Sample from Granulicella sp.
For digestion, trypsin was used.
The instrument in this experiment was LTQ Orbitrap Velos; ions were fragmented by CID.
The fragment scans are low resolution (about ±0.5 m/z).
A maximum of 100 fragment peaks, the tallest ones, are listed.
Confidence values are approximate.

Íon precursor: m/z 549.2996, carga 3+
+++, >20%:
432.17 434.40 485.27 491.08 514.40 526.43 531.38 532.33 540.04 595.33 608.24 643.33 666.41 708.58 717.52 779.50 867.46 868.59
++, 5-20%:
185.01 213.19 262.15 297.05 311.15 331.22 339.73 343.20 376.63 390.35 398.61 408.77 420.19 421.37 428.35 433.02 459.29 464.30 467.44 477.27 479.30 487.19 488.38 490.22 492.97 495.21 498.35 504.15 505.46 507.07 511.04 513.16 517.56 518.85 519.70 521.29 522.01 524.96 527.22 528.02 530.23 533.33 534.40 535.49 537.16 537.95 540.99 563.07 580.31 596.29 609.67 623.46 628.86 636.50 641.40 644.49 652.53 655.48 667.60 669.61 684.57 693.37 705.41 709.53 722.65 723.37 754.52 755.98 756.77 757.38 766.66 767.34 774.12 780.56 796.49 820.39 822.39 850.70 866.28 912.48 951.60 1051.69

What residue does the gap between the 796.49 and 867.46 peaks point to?
Observed difference: 70.97. Matching residue: alanine (A). Residue mass: 71.04.

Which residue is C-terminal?
K = lysine.

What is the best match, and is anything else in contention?
IVNEPTAAALAYGLDK (high) / LVNEPTAAALAYGLDK (very low)

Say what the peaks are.
- 262.15: y2
- 432.17: y4
- 595.33: y5
- 666.41: y6
- 779.50: y7
- 717.52: y14++
- 213.19: b2
- 796.49: b8
- 867.46: b9
- 434.40: b9++
- 491.08: b10++
- 1051.69: b11
- 526.43: b11++
- 433.02: y4 13C
- 596.29: y5 13C
- 667.60: y6 13C
- 780.56: y7 13C
- 868.59: b9 13C

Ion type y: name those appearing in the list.
y2, y4, y5, y6, y7 and y14.

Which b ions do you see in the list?
b2, b8, b9, b10 and b11.

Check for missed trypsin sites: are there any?
No.

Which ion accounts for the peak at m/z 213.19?
The peak at m/z 213.19 is the ion b2, which here means the first 2 residues (IV), charge 1+.